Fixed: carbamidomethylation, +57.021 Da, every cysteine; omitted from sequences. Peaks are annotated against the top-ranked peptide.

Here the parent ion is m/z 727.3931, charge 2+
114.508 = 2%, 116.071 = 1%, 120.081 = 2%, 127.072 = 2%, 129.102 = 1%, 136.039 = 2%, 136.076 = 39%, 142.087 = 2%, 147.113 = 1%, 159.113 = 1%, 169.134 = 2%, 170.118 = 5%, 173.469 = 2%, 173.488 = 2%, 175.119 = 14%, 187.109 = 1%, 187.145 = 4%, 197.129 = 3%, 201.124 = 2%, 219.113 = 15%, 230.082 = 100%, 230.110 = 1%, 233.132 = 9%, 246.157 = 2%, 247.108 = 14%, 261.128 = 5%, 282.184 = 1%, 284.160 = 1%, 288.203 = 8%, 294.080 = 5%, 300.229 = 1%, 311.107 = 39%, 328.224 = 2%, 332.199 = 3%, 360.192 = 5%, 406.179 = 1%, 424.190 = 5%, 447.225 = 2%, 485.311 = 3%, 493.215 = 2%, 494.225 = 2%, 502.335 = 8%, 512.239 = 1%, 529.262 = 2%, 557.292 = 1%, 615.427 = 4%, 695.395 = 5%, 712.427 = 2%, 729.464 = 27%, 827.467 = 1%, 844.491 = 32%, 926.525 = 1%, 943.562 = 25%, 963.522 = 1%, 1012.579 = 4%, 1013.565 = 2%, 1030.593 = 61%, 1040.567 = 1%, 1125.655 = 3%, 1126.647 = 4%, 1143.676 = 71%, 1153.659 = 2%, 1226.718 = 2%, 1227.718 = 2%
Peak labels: 175.12: y1 +R; 288.20: y2 +L; 502.34: y3 +K[hydroxyisobutyryl]; 615.43: y4 +L; 729.46: y5 +N; 844.49: y6 +D; 943.56: y7 +V; 1030.59: y8 +S; 1143.68: y9 +L; 311.11: b2 +YM[Oxidation]; 424.19: b3 +L; 485.31: y3-NH3; 827.47: y6-NH3; 926.53: y7-NH3; 1012.58: y8-H2O; 1013.57: y8-NH3; 1125.66: y9-H2O; 1126.65: y9-NH3; 1226.72: y10-CH4SO; 247.11: b2-CH4SO; 360.19: b3-CH4SO; 406.18: b3-H2O; 447.23: b4-CH4SO; 493.22: b4-H2O; 695.40: prec-CH4SO^2+; 159.11: int SV-CO; 187.11: int SV; 201.12: int LS; 233.13: int M[Oxidation]L-CO; 261.13: int M[Oxidation]L; 300.23: int LK[hydroxyisobutyryl]-CO; 328.22: int LK[hydroxyisobutyryl]; 557.29: int DNLK[hydroxyisobutyryl]; 136.08: immonium Y; 1227.72: y10-CH4SO 13C
Leading candidate: YM[Oxidation]LSVDNLK[hydroxyisobutyryl]LR (confidence 90%)
PTMs: oxidation on M2 and hydroxyisobutyrylation on K9
Elemental formula: C64H108N16O20S
Precursor error: +4.8 ppm
Bond coverage: 9 of 10
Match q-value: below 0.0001
Protein: Dynamin-1 (Dnm1, P39053)
Residues: 563-573
Organism: Mus musculus
Order taken from the database: Y1-M2

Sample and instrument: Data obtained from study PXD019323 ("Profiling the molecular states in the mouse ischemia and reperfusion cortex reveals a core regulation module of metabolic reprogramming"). Organism of origin: Mus musculus. Brain tissue lysed in 8 M urea, reduced, alkylated, trypsin digested; lactylpeptides enriched with pan anti-lactyllysine antibody beads; nanoLC (EASY-nLC 1000, 15 cm C18) on Q Exactive Plus, DDA top 12. The sample was digested using trypsin. Acquired on Q Exactive Plus with HCD.